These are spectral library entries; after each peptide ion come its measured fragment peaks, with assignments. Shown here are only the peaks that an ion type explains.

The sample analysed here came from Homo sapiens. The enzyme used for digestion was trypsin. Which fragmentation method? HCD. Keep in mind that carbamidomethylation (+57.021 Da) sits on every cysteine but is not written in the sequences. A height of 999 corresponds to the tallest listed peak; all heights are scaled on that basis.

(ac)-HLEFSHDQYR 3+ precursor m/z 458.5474
110.072 851 immonium H
120.081 144 immonium F
152.082 933 a1
175.119 135 y1
180.077 999 b1
215.139 209 int(LE-CO)
243.135 248 int(LE)
293.161 145 b2
338.182 83 y2
359.668 309 y5^2+
403.184 202 y6^2+
422.204 159 b3
449.214 58 y3-NH3
452.543 72 precursor-H2O^3+
452.878 79 precursor-H2O^3+ isotope
466.242 332 y3
476.718 291 y7^2+
532.234 267 y8-H2O^2+
541.238 195 y8^2+
569.275 58 b4
581.269 635 y4
597.782 431 y9^2+
638.298 69 b5-H2O
718.328 244 y5
805.360 327 y6
952.429 292 y7
1081.467 52 y8
Estimated probability: 0.99

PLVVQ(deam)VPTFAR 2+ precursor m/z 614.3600
120.081 41 immonium F
183.149 707 a2
211.144 999 b2
310.214 476 b3
494.273 87 y4
538.326 115 b5
591.331 545 y5
690.396 281 y6
819.442 542 y7
918.505 960 y8
1017.576 696 y9
1130.676 146 y10
Estimated probability: 0.99

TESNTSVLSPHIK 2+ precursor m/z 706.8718
202.082 180 int(SN)
203.103 795 a2
231.099 999 b2
235.119 174 int(PH)
397.253 162 y3
494.308 647 y4
581.339 531 y5
694.424 806 y6
793.486 301 y7
880.524 796 y8
981.576 341 y9
1182.637 337 y11
Estimated probability: 0.99

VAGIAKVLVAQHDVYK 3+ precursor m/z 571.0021
110.072 188 immonium H
129.103 742 y1-H2O
130.087 155 y1-NH3
136.076 216 immonium Y
143.118 941 a2
147.113 286 y1
171.113 712 b2
200.140 349 a3
228.135 375 b3
242.151 157 int(AGI)
310.177 307 y2
313.223 258 int(IAK)
514.300 213 y14^3+
514.635 292 y14^3+ isotope
524.274 183 y4
537.981 416 y15^3+
540.354 176 b6
650.382 168 y11^2+
651.883 284 b13^2+
661.332 371 y5
685.894 432 y12^2+
752.507 282 b8
770.949 999 y14^2+
789.393 194 y6
806.466 638 y15^2+
860.432 694 y7
959.495 385 y8
1072.582 432 y9
1171.652 307 y10
Estimated probability: 0.99

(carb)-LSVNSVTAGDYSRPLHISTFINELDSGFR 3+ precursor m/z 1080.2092
129.102 207 a1
157.097 201 b1
159.113 129 int(SV-CO)
175.119 84 y1
187.108 97 int(SV)
226.119 261 b2-H2O
244.129 413 b2
283.140 91 int(SVN-H2O)
301.151 238 int(SVN)
325.187 344 b3-H2O
343.198 169 b3
457.240 75 b4
466.241 639 y4
526.263 229 b5-H2O
544.274 130 b5
694.348 72 y6
937.438 129 y8
1050.518 79 y9
1126.575 236 y19^2+
1197.592 111 y10
1212.599 280 y21^2+
1248.121 244 y22^2+
1290.136 138 y23-NH3^2+
1298.641 999 y11
1339.662 79 y24-NH3^2+
1348.177 215 y24^2+
1385.669 258 y12
1391.694 335 y25^2+
1440.210 197 y26-NH3^2+
1448.718 465 y26^2+
1498.755 212 y13
1845.935 71 y16
Estimated probability: 0.99